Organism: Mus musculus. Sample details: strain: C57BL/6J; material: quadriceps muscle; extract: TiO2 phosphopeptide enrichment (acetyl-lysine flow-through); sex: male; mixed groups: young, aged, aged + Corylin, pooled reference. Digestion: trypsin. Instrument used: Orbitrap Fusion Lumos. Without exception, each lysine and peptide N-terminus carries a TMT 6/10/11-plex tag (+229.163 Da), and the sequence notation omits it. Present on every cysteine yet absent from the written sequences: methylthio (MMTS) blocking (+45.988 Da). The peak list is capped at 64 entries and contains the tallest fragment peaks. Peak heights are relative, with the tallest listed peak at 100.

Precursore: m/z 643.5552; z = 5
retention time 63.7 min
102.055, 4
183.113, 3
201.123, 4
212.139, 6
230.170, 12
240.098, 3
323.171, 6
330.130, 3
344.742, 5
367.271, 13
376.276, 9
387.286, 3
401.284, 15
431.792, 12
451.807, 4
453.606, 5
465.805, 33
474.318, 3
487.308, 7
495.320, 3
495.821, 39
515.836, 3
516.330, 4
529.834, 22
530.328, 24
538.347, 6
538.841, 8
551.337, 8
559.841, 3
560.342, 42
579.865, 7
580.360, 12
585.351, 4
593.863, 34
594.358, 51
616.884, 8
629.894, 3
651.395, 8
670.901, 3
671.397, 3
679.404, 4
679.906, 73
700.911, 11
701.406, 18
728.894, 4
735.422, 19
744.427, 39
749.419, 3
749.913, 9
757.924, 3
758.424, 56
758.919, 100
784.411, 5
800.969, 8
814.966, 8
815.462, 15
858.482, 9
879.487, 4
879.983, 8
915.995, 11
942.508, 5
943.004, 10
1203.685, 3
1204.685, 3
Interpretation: TKLEQQVDDLEGS(ph)LEQEKK (prob. 0.99)
Mods: phosphorylation on S13 | Chemical formula: C125[13C]16H238N29[15N]4O48P | Mass error: +1.3 ppm | Intensity explained: 75% | Bonds covered: 15 of 18 | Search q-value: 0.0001 | Stretches of unproven order: T1-K2, V7-D8, G12-S13
Assigned peaks: immonium E at 102.055; tag ion at 230.170; internal VDD at 330.130; b2++ at 344.742; y2++ at 367.271; y1 at 376.276; b3++ at 401.284; y3++ at 431.792; b4++ at 465.805; y4-NH3++ at 487.308; y4++ at 495.821; b5++ at 529.834; y5-H2O++ at 551.337; y5++ at 560.342; b6-NH3++ at 585.351; b6++ at 593.863; y6++ at 616.884; y7-H3PO4++ at 651.395; y8-H3PO4++ at 679.906; b8++ at 700.911; y8++ at 728.894; y9-H3PO4++ at 744.427; b9-H2O++ at 749.419; b9-NH3++ at 749.913; b9++ at 758.424; b9++ 13C at 758.919; y9-H2O++ at 784.411; y10-H3PO4++ at 800.969; b10++ at 814.966; b10++ 13C at 815.462; y11-H3PO4++ at 858.482; b11++ at 879.487; b11++ 13C at 879.983; y12-H3PO4++ at 915.995; b13-H3PO4++ at 942.508; b13-H3PO4++ 13C at 943.004